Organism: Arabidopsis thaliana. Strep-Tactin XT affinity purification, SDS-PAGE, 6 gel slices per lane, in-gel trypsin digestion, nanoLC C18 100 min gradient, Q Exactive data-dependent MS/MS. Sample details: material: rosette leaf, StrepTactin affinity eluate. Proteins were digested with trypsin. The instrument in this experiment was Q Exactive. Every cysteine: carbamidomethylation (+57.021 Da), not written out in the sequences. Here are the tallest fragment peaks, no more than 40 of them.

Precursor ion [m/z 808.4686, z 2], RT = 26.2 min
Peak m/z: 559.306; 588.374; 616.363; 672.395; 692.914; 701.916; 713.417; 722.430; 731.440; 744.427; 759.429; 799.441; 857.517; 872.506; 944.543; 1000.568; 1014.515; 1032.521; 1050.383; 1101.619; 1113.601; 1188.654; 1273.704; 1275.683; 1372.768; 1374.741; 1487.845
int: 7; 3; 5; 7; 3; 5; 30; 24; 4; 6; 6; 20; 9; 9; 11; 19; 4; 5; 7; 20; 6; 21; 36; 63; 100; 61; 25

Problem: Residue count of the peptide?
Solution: Residue count: 16.

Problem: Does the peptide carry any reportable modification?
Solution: No, nothing to report.

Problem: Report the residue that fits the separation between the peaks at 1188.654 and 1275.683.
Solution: It works out to 87.029, which fits serine (S) (residue mass 87.032).

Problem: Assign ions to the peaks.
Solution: [(559.306, "y5"), (588.374, "a6"), (616.363, "b6"), (672.395, "y6"), (744.427, "b8"), (759.429, "y7"), (857.517, "b9"), (872.506, "y8"), (944.543, "b10"), (1000.568, "y10"), (1101.619, "y11"), (1188.654, "y12"), (1273.704, "b13"), (1275.683, "y13"), (1372.768, "b14"), (1374.741, "y14"), (1487.845, "y15")]

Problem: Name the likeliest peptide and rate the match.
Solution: KIVSSTGALSLSEVPK
Estimated probability: 0.99

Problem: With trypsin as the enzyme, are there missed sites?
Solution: 1 in total, after K1.

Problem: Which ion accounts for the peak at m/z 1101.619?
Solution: It is y11 at m/z 1101.619: the last 11 residues (TGALSLSEVPK), charge 1+.

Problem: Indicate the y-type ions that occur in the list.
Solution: y5, y6, y7, y8, y10, y11, y12, y13, y14 and y15.